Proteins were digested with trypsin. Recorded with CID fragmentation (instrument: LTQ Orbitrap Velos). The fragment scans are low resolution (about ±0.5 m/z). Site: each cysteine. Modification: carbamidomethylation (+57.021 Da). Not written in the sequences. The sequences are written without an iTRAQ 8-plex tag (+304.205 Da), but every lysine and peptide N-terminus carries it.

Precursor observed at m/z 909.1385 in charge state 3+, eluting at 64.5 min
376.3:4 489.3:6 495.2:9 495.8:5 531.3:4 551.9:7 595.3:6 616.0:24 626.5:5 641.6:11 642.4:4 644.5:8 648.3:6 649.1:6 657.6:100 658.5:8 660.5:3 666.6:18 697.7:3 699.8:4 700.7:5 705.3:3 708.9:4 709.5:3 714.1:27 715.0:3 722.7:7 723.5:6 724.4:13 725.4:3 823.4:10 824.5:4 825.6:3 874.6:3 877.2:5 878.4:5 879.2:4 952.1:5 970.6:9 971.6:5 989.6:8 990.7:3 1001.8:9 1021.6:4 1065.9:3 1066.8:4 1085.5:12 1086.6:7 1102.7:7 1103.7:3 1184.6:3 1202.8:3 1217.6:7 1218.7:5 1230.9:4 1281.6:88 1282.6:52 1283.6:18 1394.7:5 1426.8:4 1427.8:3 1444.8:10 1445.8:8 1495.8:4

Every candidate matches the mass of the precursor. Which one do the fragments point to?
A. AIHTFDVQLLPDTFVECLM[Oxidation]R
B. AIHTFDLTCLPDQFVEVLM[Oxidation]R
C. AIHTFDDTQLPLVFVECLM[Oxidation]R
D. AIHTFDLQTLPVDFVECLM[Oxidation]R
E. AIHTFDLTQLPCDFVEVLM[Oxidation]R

Candidate D.

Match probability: 99%
Assigned peaks: 657.6: b9-H2O^2, 1281.6: y10, 1282.6: y10+i, 714.1: b10-H2O^2, 616.0: b8^2, 666.6: b9^2, 724.4: y5, 1085.5: y8, 641.6: y10^2, 1444.8: b10, 823.4: y6, 1001.8: b15^2, 970.6: y7, 495.2: b6^2, 1445.8: b10+i, 989.6: b6, 1102.7: b7, 551.9: b7^2, 1086.6: y8+i, 595.3: y4, 489.3: b2, 626.5: b3, 1394.7: y11, 952.1: b14^2, 1495.8: y12, 824.5: y6+i, 1230.9: b8, 376.3: b1, 725.4: y5+i, 990.7: b6+i, 1103.7: b7+i, 709.5: b4-H2O, 874.6: b5, 1184.6: y9